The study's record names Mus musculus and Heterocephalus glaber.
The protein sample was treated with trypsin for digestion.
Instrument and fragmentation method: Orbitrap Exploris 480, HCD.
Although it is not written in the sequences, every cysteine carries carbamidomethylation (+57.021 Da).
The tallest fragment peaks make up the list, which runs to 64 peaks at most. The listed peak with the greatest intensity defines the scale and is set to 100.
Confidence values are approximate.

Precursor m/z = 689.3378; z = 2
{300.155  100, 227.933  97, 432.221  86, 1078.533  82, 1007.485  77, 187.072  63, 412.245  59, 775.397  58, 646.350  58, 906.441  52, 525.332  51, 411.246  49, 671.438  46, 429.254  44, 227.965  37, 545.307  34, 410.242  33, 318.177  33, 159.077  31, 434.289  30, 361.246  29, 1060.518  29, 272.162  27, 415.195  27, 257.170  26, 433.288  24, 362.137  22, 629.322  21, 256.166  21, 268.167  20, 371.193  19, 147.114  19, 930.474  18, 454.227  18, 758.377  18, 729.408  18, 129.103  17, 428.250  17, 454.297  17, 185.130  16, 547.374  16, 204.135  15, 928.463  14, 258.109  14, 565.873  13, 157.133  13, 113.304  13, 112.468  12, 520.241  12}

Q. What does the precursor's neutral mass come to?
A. 1376.661 Da, obtained as 2 × (m/z − 1.00728).

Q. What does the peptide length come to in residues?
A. Length: 13 residues.

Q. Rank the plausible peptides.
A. DAIATMETINNGK (prob. 99%)

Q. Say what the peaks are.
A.
129.103  y1-H2O
147.114  y1
157.133  int AI-CO
159.077  a2
185.130  int AI
187.072  b2
204.135  y2
256.166  int AIA
272.162  a3
300.155  b3
318.177  y3
362.137  int TME
371.193  b4
415.195  y4-NH3
432.221  y4
454.227  b5-H2O
545.307  y5
629.322  y6-NH3
646.350  y6
758.377  y7-NH3
775.397  y7
906.441  y8
1007.485  y9
1078.533  y10

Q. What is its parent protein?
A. 4-trimethylaminobutyraldehyde dehydrogenase (ALDH9A1, G5AQ32, Heterocephalus glaber), residues 113 to 125.

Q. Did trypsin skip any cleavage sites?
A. None present.